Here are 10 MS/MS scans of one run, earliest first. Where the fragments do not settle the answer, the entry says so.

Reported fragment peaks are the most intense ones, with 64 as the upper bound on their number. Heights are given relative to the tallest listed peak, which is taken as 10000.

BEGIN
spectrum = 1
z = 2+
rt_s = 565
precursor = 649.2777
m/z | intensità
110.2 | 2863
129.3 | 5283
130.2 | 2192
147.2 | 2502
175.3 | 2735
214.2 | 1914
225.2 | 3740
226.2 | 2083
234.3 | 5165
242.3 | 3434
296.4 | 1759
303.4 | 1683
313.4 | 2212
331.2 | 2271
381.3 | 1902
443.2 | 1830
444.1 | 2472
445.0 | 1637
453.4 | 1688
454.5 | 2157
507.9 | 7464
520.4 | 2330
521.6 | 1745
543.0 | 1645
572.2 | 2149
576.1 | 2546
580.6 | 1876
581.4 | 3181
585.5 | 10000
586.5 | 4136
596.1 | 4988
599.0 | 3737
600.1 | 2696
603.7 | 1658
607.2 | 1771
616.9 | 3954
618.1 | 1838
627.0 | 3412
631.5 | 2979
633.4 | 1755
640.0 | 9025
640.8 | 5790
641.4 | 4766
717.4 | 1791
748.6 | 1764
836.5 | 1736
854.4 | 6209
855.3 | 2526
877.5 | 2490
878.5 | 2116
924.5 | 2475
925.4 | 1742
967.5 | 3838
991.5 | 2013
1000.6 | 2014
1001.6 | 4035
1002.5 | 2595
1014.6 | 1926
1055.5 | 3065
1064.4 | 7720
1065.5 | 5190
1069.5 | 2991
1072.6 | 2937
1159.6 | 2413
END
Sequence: GSSVIHC[+57.0215]DADSK + a sodium ion in place of a proton (+21.982 Da) (site open)
Confidence in the match: 0.40
Competing matches: anything else, 0.60
Ions assigned:
  110.2 immonium H
  147.2 y1
  214.2 b3-18
  234.3 y2
  331.2 b4
  581.4 b6
  640.0 prec-18(2+)
  717.4 y6
  854.4 y7
  855.3 y7 13C
  967.5 y8
  1064.4 b10
  1065.5 b10 13C

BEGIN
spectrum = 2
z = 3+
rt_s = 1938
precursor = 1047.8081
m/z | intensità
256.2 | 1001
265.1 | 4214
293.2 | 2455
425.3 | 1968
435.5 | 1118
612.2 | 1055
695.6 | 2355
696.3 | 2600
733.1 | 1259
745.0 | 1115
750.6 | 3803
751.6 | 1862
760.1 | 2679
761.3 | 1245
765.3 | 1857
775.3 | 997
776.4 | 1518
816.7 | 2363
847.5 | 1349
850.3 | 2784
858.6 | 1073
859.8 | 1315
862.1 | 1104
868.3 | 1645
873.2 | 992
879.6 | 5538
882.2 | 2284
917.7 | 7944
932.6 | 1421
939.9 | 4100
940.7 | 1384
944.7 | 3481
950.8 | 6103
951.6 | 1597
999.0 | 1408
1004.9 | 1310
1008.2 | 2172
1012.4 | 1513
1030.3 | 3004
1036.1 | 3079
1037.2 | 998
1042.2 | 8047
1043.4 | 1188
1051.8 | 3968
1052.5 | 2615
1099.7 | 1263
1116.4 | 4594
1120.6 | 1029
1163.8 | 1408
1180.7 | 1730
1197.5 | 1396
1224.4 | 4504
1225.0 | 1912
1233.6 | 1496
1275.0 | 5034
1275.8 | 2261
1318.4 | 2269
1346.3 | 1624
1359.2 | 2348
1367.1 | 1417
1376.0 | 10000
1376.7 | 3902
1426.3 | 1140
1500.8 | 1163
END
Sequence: EYVN[+0.9840]STSEESHDEDEIRPVQQQDLHR
Confidence in the match: 0.25
Competing matches: EYVNSTSEESHDEDEIRPVQQ[+0.9840]QDLHR, 0.15; EYVNSTSEESHDEDEIRPVQ[+0.9840]QQDLHR, 0.15; EYVNSTSEESHDEDEIRPVQQQ[+0.9840]DLHR, 0.15; anything else, 0.30
The doubt is over which residue is modified.
Ions assigned for the leading candidate:
  265.1 a2
  293.2 b2
  425.3 y3
  760.1 y12(2+)
  765.3 b7-17
  816.7 y20(3+)
  850.3 y21(3+)
  879.6 y22(3+)
  882.2 y14(2+)
  917.7 y23(3+)
  939.9 y15(2+)
  950.8 y24(3+)
  1004.9 y25(3+)
  1008.2 y16(2+)
  1012.4 a9
  1042.2 prec-18(3+)
  1051.8 y17(2+)
  1116.4 y18(2+)
  1120.6 y9
  1180.7 y19(2+)
  1224.4 y20(2+)
  1275.0 y21(2+)
  1318.4 y22(2+)
  1359.2 b23(2+)
  1376.0 y23(2+)
  1500.8 y12-18

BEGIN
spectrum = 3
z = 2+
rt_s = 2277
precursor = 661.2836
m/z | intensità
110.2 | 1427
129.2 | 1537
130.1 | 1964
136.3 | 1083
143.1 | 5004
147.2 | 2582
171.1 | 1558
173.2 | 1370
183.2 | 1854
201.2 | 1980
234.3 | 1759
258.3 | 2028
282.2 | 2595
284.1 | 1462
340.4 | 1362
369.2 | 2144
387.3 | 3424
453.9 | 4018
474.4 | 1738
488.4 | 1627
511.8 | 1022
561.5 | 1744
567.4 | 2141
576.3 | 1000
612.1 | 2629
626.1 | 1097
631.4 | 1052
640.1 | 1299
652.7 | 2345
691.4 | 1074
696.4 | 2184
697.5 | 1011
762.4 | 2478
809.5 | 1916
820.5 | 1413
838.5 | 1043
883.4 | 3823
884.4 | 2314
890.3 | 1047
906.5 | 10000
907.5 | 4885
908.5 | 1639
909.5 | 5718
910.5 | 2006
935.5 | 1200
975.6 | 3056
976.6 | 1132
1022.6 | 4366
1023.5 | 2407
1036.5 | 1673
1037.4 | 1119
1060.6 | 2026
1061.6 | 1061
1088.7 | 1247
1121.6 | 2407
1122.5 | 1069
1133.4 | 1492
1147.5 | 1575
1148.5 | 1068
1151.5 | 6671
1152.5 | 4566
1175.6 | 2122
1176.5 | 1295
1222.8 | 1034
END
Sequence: AVDTDMIDYEK with a sodium ion in place of a proton (+21.982 Da) (unlocalised)
Confidence in the match: 0.90
Source protein: Nucleoside diphosphate phosphatase ENTPD5 (ENTPD5, O75356)
Ions assigned:
  129.2 y1-18
  130.1 y1-17
  136.3 immonium Y
  143.1 a2
  147.2 y1
  171.1 b2
  258.3 a3 or y2-18
  369.2 b4-18
  387.3 b4
  576.3 y4
  820.5 y6
  883.4 b8
  884.4 b8 13C
  935.5 y7
  1036.5 y8
  1037.4 y8 13C
  1147.5 a10
  1151.5 y9
  1152.5 y9 13C
  1175.6 b10
  1176.5 b10 13C

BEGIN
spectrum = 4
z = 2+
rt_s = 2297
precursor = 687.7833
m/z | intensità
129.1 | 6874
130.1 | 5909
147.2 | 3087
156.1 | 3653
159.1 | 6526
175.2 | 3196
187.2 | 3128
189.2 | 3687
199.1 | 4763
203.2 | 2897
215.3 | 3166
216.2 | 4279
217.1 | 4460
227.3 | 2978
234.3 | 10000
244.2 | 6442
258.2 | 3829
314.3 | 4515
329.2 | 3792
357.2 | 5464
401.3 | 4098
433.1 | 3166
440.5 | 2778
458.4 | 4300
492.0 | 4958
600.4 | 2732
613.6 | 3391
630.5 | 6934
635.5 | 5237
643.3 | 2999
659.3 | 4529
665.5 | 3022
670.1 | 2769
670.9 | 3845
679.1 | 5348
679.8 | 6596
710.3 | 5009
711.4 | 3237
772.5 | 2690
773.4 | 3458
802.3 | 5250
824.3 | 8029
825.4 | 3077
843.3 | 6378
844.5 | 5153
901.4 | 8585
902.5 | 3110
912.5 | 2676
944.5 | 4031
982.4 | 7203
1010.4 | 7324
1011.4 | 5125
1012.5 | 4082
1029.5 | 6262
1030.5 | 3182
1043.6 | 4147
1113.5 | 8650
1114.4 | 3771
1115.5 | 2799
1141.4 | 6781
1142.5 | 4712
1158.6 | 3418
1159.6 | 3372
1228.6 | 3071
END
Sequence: DTEQVDNWMSK with a sodium ion in place of a proton (+21.982 Da); the site is not settled
Confidence in the match: 0.90
Source protein: Spectrin alpha chain, non-erythrocytic 1 (SPTAN1, Q13813)
Ions assigned:
  147.2 y1
  159.1 immonium W
  189.2 a2
  199.1 b2-18
  217.1 b2
  234.3 y2
  630.5 y10(2+)
  665.5 y5
  679.1 prec-18(2+)
  710.3 b6
  802.3 y6
  824.3 b7
  825.4 b7 13C
  901.4 y7
  902.5 y7 13C
  1010.4 b8
  1011.4 b8 13C
  1029.5 y8
  1030.5 y8 13C
  1141.4 b9
  1142.5 b9 13C
  1158.6 y9
  1228.6 b10

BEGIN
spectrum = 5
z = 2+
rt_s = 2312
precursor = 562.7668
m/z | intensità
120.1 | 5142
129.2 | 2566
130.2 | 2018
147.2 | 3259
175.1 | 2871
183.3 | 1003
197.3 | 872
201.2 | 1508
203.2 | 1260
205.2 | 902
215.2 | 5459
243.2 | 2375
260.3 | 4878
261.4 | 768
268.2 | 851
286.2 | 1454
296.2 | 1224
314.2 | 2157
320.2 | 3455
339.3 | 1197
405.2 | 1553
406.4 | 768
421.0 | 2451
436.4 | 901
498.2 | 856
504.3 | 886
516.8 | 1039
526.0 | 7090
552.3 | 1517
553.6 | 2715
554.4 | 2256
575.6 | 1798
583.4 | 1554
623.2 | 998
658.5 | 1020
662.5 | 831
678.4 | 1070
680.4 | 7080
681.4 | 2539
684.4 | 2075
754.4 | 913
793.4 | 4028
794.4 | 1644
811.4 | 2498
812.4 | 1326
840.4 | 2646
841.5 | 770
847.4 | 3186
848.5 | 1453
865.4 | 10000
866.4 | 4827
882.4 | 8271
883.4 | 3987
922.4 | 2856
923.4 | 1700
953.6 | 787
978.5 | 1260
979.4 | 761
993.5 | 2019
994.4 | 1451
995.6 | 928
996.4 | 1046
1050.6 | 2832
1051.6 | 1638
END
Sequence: ELAMPGEDLK + a sodium ion in place of a proton (+21.982 Da) (site open)
Confidence in the match: 0.90
Source protein: Elongation factor Tu, mitochondrial (TUFM, P49411)
Ions assigned:
  129.2 y1-18
  147.2 y1
  215.2 a2
  243.2 b2
  260.3 y2
  286.2 a3
  296.2 b3-18
  314.2 b3
  583.4 y5
  680.4 y6
  681.4 y6 13C
  811.4 y7
  812.4 y7 13C
  847.4 b8-18
  848.5 b8-18 13C
  865.4 b8
  866.4 b8 13C
  882.4 y8
  883.4 y8 13C
  978.5 b9
  979.4 b9 13C
  995.6 y9

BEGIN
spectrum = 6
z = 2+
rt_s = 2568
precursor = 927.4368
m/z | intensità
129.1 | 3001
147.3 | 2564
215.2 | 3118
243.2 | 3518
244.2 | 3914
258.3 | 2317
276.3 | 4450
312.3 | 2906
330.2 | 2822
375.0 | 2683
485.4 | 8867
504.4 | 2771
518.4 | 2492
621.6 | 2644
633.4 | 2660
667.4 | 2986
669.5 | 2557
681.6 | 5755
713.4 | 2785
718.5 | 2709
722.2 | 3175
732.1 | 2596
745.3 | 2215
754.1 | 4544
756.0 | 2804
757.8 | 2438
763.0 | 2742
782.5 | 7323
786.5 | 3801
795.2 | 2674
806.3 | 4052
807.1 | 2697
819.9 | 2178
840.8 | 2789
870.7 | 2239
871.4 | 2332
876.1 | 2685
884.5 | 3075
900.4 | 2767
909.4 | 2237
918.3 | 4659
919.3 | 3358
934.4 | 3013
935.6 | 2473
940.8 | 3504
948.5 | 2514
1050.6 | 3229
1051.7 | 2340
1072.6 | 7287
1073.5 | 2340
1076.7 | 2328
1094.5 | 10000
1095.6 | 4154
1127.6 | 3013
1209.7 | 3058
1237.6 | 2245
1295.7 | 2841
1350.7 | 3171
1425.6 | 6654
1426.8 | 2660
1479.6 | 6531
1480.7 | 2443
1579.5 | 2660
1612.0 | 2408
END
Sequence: LESVSEDPTQLEEVEK with a sodium ion in place of a proton (+21.982 Da); the site is not settled
Confidence in the match: 0.90
Source protein: N-terminal kinase-like protein (SCYL1, Q96KG9)
Ions assigned:
  129.1 y1-18
  147.3 y1
  215.2 a2
  243.2 b2
  258.3 y2-18
  276.3 y2
  312.3 b3-18
  330.2 b3
  504.4 y4
  633.4 y5
  667.4 b6
  713.4 y12(2+)
  763.0 y13(2+)
  782.5 b7
  806.3 y14(2+)
  918.3 prec-18(2+)
  1072.6 y9
  1073.5 y9 13C
  1350.7 b12
  1425.6 y12
  1426.8 y12 13C
  1479.6 b13
  1480.7 b13 13C
  1612.0 y14

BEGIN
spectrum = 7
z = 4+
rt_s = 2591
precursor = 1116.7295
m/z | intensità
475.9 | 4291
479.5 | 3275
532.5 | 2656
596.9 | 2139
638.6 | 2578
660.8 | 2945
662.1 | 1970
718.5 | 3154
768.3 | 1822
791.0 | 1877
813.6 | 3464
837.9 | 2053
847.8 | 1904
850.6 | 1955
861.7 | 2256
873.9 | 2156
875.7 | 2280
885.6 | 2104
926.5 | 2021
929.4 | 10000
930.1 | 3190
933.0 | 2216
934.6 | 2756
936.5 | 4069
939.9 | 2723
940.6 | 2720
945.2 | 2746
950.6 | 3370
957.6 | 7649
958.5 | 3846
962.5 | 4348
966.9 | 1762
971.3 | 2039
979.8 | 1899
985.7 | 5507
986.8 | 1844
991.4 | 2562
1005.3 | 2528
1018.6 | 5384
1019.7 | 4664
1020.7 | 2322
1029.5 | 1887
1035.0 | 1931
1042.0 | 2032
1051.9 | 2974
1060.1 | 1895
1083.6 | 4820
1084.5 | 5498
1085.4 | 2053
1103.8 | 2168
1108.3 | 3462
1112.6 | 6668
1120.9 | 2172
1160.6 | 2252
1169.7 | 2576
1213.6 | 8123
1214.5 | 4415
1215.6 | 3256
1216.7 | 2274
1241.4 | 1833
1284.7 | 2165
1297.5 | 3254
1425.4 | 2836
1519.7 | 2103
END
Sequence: LLRDDEAHLQEDQGEEEC[+57.0215]FHDC[+57.0215]SASFEEEPGADKVENK at M+1
Confidence in the match: 0.85
Competing matches: anything else, 0.15
Matched intensity: 27%; Source protein: Tetratricopeptide repeat protein 1 (TTC1, Q99614)
Ions assigned:
  475.9 b8(2+)
  479.5 y9(2+)
  532.5 b9(2+)
  660.8 b11(2+)
  718.5 b12(2+)
  813.6 b7
  875.7 b15(2+)
  950.6 b8
  957.6 y9
  958.5 y9 13C
  962.5 b24(3+)
  1083.6 b27(3+)
  1084.5 b18(2+)
  1241.4 y32(3+)

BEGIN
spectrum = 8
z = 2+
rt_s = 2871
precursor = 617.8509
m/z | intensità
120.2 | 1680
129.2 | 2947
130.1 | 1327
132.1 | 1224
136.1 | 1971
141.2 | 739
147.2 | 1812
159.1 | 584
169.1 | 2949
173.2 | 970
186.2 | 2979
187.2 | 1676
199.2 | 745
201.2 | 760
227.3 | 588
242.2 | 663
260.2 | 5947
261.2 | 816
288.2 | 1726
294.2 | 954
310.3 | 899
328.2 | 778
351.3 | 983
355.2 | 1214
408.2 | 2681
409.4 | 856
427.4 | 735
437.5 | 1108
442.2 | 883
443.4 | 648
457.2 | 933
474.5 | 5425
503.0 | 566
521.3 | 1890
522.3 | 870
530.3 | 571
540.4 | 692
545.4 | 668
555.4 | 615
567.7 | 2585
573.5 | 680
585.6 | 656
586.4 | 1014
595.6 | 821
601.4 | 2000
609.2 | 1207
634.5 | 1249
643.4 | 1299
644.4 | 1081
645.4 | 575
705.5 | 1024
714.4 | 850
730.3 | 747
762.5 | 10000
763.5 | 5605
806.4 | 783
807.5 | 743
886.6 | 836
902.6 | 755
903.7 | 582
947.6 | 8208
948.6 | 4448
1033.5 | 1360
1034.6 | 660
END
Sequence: TWK[+57.0215]GAILGGFK
Confidence in the match: 0.90
Matched intensity: 60%; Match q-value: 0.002; Source protein: Alcohol dehydrogenase 1A (ADH1A, P07327)
Ions assigned:
  120.2 immonium F
  129.2 y1-18
  147.2 y1
  159.1 immonium W
  260.2 a2
  288.2 b2
  294.2 y2
  351.3 y3
  408.2 y4
  409.4 y4 13C
  474.5 y9(2+)
  521.3 y5
  522.3 y5 13C
  530.3 b4
  601.4 b5
  609.2 prec-18(2+)
  634.5 y6
  705.5 y7
  714.4 b6
  762.5 y8
  763.5 y8 13C
  947.6 y9
  948.6 y9 13C

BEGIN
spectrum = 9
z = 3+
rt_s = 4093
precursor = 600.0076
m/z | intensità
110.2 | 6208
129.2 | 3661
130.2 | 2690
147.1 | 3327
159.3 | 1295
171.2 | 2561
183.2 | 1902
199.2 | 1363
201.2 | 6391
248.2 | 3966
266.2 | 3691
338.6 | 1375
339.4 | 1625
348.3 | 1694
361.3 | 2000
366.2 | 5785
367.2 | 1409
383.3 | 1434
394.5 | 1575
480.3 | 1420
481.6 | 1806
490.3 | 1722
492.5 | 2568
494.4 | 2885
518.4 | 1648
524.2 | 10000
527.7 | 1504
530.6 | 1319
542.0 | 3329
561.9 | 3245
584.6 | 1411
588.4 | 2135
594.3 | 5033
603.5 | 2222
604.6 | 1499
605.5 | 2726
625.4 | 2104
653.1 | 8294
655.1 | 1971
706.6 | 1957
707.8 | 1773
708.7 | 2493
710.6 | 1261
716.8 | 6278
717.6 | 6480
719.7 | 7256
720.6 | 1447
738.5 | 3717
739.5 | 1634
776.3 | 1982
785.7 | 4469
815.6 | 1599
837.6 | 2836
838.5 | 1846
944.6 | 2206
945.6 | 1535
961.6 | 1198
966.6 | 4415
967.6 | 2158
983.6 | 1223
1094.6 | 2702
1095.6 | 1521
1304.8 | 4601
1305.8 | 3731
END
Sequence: unknown

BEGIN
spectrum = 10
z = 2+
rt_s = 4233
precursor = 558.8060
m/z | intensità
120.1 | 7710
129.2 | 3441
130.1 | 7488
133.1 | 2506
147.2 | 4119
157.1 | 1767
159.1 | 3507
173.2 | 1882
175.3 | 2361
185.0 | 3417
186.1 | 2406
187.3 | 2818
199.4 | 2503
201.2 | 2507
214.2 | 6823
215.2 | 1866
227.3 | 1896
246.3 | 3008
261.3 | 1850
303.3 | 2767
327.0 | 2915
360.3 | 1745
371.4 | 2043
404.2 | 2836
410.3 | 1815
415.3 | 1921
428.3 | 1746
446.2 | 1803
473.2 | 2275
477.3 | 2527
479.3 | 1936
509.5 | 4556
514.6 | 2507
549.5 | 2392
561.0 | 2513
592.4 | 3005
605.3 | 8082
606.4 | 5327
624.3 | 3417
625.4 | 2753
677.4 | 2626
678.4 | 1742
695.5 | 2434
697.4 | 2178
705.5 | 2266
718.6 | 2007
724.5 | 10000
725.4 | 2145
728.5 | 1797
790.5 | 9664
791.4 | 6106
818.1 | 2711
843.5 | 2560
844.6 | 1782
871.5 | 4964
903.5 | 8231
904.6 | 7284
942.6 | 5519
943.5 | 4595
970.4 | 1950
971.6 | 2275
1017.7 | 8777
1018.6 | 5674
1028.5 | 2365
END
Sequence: VNILFDFVK plus a sodium ion in place of a proton (+21.982 Da), site not determined
Confidence in the match: 0.90
Source protein: Eukaryotic translation initiation factor 5 (EIF5, P55010)
Ions assigned:
  120.1 immonium F
  129.2 y1-18
  147.2 y1
  214.2 b2
  246.3 y2
  509.5 y8(2+)
  677.4 y5
  724.5 b6
  725.4 b6 13C
  790.5 y6
  791.4 y6 13C
  843.5 a7
  871.5 b7
  903.5 y7
  1017.7 y8
  1018.6 y8 13C

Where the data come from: The origin of the sample is Homo sapiens. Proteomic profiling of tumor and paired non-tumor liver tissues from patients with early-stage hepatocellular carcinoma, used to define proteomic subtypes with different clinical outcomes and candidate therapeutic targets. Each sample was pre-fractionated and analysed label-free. The enzyme used for digestion was trypsin. Which instrument and fragmentation? Orbitrap Fusion and HCD. Fragment masses are of low resolution, good to about 0.5 m/z.